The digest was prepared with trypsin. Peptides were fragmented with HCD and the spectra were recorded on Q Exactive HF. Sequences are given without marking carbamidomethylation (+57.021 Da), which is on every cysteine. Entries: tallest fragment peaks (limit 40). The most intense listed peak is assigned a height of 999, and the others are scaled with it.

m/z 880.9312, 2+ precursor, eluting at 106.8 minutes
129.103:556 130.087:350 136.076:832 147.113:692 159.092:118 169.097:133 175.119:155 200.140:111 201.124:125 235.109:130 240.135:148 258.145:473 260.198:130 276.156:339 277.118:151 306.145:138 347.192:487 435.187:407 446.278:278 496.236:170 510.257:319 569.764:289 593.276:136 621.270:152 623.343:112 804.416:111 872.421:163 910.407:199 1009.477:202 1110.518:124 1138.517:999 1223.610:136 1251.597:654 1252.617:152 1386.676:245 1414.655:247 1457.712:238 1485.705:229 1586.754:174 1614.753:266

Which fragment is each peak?
mz,ion
147.11,y1
276.16,y2
347.19,y3
510.26,y4
623.34,y5
910.41,b8
1009.48,b9
1138.52,b10
569.76,b10^2+
1251.60,b11
1414.66,b12
1485.71,b13
1614.75,b14
129.10,y1-H2O
130.09,y1-NH3
258.15,y2-H2O
1586.75,y14-H2O
496.24,b9-H2O^2+
1110.52,a10
1223.61,a11
1386.68,a12
1457.71,a13
872.42,precursor-NH3^2+
235.11,internal-YA
277.12,internal-FE
136.08,Imm-Y

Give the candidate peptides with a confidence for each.
#1 RFGFEEGSVELYAEK (prob. 0.99)

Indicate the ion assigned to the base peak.
What appears at m/z 1138.517 is b10, namely the first 10 residues (RFGFEEGSVE), charge 1+.

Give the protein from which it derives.
Small ribosomal subunit protein uS3 (rps-3, P48152, Caenorhabditis elegans), residues 78 to 92.

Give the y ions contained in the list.
y1, y2, y3, y4 and y5.

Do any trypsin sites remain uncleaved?
Missed cleavages: 1; C-terminal to R1.